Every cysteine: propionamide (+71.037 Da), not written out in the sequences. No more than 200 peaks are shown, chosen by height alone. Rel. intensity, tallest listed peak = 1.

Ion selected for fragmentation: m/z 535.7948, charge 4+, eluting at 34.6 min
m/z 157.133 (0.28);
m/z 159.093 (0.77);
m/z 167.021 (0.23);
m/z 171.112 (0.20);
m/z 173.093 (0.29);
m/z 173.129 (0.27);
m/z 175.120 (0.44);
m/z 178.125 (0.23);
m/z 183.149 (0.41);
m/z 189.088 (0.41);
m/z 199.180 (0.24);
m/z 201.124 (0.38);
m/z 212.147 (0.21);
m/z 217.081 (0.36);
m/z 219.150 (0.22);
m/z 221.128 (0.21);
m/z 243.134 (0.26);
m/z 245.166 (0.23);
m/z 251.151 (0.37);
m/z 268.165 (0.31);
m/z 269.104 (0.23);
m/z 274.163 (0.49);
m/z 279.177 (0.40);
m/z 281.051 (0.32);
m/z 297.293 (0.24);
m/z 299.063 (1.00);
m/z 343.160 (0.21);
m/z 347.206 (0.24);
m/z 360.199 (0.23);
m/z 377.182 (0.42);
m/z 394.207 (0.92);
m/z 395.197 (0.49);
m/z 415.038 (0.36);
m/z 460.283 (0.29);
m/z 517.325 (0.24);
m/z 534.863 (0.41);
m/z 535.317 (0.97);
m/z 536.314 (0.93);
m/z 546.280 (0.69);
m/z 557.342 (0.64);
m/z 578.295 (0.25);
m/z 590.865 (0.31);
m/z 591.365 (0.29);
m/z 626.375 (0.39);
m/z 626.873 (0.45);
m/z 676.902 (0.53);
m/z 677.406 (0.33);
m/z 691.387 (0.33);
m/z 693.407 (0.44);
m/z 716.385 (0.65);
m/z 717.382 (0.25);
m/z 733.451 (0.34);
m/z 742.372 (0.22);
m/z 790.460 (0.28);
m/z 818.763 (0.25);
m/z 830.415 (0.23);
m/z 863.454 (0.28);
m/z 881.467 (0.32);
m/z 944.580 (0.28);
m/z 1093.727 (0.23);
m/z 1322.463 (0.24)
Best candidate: SEGNTWLTAFVLKTFAKAR
Confidence in the match: 90%
Modifications: none
Molecular formula: C99H154N26O27
Monoisotopic mass: 2139.1477 Da
Precursor error: +1.1 ppm
Intensity explained: 24%
Bonds covered: 8 of 18
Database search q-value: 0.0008
Residues whose order the peaks leave open: S1-E2, G3-W6, V11-K13, T14-A18
Peak identities:
mz,ion
159.093,Imm-W
175.120,y1
189.088,a2
217.081,b2
347.206,y6(2+)
517.325,y9(2+)
590.865,y10(2+)
591.365,y10(2+) iso1
626.375,y11(2+)
626.873,y11(2+) iso1
676.902,y12(2+)
677.406,y12(2+) iso1
693.407,y6
733.451,y13(2+)

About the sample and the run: The sample was digested using trypsin. Measured on Orbitrap Exploris 240 (HCD).